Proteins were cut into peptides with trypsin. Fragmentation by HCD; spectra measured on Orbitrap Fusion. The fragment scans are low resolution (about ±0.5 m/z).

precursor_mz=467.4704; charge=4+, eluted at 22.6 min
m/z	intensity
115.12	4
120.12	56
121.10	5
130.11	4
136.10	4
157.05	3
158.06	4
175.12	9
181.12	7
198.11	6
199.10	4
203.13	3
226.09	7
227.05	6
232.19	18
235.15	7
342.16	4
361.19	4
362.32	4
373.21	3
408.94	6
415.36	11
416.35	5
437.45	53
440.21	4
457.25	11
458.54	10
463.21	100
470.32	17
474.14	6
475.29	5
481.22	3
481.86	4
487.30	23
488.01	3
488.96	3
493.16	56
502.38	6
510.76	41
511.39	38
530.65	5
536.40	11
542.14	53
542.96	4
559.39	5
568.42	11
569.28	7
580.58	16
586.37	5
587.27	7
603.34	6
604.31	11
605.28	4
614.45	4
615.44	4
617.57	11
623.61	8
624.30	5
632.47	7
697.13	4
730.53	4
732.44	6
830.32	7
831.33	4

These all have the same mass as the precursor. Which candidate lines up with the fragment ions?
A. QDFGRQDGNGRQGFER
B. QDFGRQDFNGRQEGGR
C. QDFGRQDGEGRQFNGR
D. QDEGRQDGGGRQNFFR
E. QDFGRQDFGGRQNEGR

E; QDFGRQDFGGRQNEGR. How many b and y ions does each candidate match? 12 for A, 13 for B, 15 for C, 8 for D and 18 for E.

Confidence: 99%
Fragment annotation: 463.21 = p-H2O(4+), 493.16 = y13(3+), 120.12 = imm F, 542.14 = y14(3+), 437.45 = y8(2+), 510.76 = y9(2+), 487.30 = y13-H2O(3+) or y13-NH3(3+), 232.19 = y2, 580.58 = y15(3+), 604.31 = b5, 568.42 = y10(2+), 415.36 = b7-H2O(2+), 457.25 = y4-H2O, 175.12 = y1, 226.09 = b2-H2O, 603.34 = y5, 732.44 = b6, 605.28 = b5 13C, 361.19 = y3